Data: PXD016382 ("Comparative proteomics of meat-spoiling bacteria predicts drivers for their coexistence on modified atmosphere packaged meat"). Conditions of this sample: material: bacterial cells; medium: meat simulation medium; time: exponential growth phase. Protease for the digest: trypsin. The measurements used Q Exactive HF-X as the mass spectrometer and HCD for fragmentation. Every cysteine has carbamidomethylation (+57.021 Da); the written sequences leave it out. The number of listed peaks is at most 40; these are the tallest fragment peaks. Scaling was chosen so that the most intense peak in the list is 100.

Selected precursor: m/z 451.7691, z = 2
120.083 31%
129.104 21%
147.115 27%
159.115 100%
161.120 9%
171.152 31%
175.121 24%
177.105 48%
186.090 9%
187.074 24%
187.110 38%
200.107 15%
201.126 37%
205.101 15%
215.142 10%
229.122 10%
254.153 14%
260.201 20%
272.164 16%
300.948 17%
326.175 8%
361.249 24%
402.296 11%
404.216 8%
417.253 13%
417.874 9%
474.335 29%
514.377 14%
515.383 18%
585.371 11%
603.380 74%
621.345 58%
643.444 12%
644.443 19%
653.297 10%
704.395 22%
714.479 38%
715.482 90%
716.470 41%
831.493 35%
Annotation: 147.12 (y1 +K); 260.20 (y2 +L); 361.25 (y3 +T); 474.34 (y4 +I); 603.38 (y5 +E); 716.47 (y6 +L); 831.49 (y7 +N[Deamidated]); 187.07 (b2 +AN[Deamidated]); 129.10 (y1-H2O); 585.37 (y5-H2O); 272.16 (a3)
Best match: AN[Deamidated]LEITLK
Est. probability: 0.99
Competing matches: none found
PTMs: deamidation on N2 | Chemical formula: C40H71N9O14 | Precursor error: +12.8 ppm | Matched intensity: 30% | Observed mass: 901.524 Da | Stretches of unproven order: none